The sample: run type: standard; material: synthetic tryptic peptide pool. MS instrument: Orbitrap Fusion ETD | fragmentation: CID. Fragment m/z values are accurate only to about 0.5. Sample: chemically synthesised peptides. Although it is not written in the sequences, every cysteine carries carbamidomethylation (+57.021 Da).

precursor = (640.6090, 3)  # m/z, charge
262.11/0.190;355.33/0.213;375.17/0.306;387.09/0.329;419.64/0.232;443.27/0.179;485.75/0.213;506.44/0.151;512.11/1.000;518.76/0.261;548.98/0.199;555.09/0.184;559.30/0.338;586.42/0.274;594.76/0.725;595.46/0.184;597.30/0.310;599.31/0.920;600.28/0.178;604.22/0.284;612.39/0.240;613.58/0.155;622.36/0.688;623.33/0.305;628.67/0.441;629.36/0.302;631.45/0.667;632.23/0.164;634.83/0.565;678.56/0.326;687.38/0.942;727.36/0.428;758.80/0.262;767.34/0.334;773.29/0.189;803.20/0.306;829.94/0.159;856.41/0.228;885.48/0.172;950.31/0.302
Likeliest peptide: CN(-17.03)ECGKAFNEQSHLSR (confidence 75%)
Fragment assignments: 262.11 = y2+, 375.17 = y3+, 387.09 = b3+, 485.75 = y8++, 512.11 = y13+++ or y4+, 555.09 = y14+++, 559.30 = y9++, 594.76 = y10++, 597.30 = b10++, 599.31 = y5+, 600.28 = y5+ iso1, 604.22 = b5+, 634.83 = prec-H2O+++, 687.38 = y12++, 727.36 = y6+, 758.80 = y13-NH3++ or y13-H2O++, 767.34 = y13++, 773.29 = b13++, 803.20 = b7+, 829.94 = b14++, 856.41 = y7+, 950.31 = b8+